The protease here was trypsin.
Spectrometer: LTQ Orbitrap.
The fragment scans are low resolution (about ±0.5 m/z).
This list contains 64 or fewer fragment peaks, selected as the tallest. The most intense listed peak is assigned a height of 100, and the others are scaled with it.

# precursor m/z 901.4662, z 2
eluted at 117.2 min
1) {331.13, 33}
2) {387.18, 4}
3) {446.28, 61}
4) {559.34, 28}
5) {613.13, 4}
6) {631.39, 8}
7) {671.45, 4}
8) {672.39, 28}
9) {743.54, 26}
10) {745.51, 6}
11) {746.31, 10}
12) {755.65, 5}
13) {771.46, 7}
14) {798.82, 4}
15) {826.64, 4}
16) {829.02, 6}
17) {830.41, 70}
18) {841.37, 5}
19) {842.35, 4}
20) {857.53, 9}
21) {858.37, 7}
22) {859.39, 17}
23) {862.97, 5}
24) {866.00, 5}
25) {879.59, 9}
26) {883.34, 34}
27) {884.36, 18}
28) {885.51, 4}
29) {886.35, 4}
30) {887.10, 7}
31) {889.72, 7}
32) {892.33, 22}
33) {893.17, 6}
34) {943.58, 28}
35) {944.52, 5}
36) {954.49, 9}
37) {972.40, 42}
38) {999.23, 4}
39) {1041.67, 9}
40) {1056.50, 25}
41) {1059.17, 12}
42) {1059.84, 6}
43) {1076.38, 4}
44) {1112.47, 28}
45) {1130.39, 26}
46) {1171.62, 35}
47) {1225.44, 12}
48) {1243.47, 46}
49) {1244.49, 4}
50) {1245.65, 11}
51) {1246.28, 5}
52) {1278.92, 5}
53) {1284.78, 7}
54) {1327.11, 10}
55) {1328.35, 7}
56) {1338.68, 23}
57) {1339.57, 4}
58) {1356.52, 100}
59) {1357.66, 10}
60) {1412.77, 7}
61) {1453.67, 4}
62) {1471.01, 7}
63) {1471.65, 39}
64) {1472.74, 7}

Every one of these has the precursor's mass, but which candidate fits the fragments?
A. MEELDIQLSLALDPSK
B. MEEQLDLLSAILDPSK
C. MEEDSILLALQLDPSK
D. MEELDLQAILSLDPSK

Final answer: B, MEEQLDLLSAILDPSK. Matched b and y ions: 14 for A, 21 for B, 8 for C and 10 for D.

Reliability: very high, 99%
Peak labels:
  331.13 y3
  446.28 y4
  559.34 y5
  613.13 b5-H2O
  631.39 b5
  672.39 y6
  743.54 y7
  746.31 b6
  771.46 y14^2+
  830.41 y8
  841.37 b7-H2O
  859.39 b7
  892.33 parent-H2O^2+
  943.58 y9
  954.49 b8-H2O
  972.40 b8
  1056.50 y10
  1112.47 b10-H2O
  1130.39 b10
  1171.62 y11
  1225.44 b11-H2O
  1243.47 b11
  1244.49 b11 isotope
  1284.78 y12
  1338.68 b12-H2O
  1356.52 b12
  1357.66 b12 isotope
  1412.77 y13
  1453.67 b13-H2O
  1471.65 b13
  1472.74 b13 isotope